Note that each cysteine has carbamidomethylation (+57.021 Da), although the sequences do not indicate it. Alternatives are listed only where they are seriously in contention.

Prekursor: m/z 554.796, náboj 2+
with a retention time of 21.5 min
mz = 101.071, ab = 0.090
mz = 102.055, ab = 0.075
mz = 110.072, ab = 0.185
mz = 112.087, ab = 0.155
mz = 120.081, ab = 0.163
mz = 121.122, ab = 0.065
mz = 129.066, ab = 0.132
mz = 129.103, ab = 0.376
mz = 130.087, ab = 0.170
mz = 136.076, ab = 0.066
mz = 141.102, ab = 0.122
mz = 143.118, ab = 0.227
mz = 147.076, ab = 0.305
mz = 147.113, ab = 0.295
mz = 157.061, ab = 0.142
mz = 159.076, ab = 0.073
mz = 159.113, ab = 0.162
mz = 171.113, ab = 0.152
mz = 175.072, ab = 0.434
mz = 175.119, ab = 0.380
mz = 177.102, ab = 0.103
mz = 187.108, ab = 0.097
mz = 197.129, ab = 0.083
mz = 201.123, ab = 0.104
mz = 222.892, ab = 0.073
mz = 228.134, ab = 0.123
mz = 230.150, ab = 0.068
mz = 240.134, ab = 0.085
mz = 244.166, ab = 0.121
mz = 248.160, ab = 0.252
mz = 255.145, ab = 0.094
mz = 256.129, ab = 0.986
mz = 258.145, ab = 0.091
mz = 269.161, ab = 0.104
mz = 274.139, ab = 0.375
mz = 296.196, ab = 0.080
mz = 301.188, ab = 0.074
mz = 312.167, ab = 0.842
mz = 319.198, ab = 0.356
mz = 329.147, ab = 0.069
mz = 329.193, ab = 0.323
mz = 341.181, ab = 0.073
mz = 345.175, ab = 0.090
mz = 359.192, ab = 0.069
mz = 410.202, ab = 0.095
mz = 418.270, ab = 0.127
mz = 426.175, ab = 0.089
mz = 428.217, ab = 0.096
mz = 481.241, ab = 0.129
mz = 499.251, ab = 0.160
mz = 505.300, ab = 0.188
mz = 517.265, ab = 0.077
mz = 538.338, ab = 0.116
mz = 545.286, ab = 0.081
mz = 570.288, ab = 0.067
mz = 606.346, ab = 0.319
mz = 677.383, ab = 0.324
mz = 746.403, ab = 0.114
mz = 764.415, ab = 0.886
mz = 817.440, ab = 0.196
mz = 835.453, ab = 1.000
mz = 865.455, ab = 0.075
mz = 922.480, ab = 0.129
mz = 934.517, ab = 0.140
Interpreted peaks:
mz,ion
147.113,y1 +K
248.160,y2 +T
319.198,y3 +A
418.270,y4 +V
505.300,y5 +S
606.346,y6 +T
677.383,y7 +A
764.415,y8 +S
835.453,y9 +A
934.517,y10 +V
175.072,b2 +SS
274.139,b3 +V
345.175,b4 +A
129.103,y1-H2O
130.087,y1-NH3
230.150,y2-H2O
301.188,y3-H2O
746.403,y8-H2O
817.440,y9-H2O
157.061,b2-H2O
256.129,b3-H2O
147.076,a2
143.118,internal VA-CO
159.076,internal AS
159.113,internal SV-CO
171.113,internal VA
187.108,internal SV
240.134,internal SVA-H2O
258.145,internal SVA
359.192,internal ATSV
Match: SSVASATSVATK (confidence 99%)
PTMs: none; Molecular formula: C45H81N13O19; Calculated mass: 1107.5772 Da; Bonds covered: 10 of 11; Protein match: Ornithine aminotransferase, mitochondrial (OAT, P04181); Organism: Homo sapiens; Order not shown by the fragments: none

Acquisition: Organism: Homo sapiens. The sample: material: liver tissue; method: LC-MS/MS, Q Exactive HF. Spectra were acquired by HCD fragmentation.